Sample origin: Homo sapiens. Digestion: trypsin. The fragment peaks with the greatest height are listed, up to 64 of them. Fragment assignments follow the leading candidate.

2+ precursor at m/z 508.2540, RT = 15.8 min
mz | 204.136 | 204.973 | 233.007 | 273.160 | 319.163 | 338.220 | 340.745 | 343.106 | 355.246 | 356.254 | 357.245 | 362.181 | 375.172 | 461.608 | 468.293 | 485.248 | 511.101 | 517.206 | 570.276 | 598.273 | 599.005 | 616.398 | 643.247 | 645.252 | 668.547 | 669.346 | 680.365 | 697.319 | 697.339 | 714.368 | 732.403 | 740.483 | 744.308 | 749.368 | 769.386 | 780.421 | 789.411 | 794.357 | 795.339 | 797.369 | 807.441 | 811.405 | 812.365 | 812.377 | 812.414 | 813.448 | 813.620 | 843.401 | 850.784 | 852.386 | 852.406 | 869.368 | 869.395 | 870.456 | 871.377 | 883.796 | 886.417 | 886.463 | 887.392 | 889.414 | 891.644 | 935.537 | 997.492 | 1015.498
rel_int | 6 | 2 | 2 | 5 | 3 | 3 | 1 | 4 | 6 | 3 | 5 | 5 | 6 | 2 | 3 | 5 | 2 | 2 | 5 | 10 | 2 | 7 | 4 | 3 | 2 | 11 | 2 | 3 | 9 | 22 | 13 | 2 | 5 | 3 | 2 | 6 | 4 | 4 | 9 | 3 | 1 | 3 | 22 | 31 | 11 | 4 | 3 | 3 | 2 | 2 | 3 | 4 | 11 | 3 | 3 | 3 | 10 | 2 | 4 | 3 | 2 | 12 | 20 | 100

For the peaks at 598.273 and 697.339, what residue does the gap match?
For a gap of 99.066, the match is valine (V), with residue mass 99.068.

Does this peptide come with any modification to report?
Yes, it has phosphorylation on Y4.

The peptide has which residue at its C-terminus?
Residue: lysine (K).

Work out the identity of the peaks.
m/z 204.136: y2 +GK
m/z 319.163: y3 +D
m/z 355.246: b3 +RVV
m/z 598.273: b4 +Y(+79.97)
m/z 697.339: b5 +V
m/z 812.365: b6 +D
m/z 869.395: b7 +G
m/z 643.247: y5-H2O
m/z 338.220: b3-NH3
m/z 794.357: b6-H2O
m/z 795.339: b6-NH3
m/z 669.346: a5
m/z 1015.498: precursor

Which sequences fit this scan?
RVVY(+79.97)VDGK
Match probability: 99%

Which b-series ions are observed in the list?
b3, b4, b5, b6 and b7.

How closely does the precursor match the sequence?
Since the calculated m/z is 508.2522, the error works out to +3.4 ppm.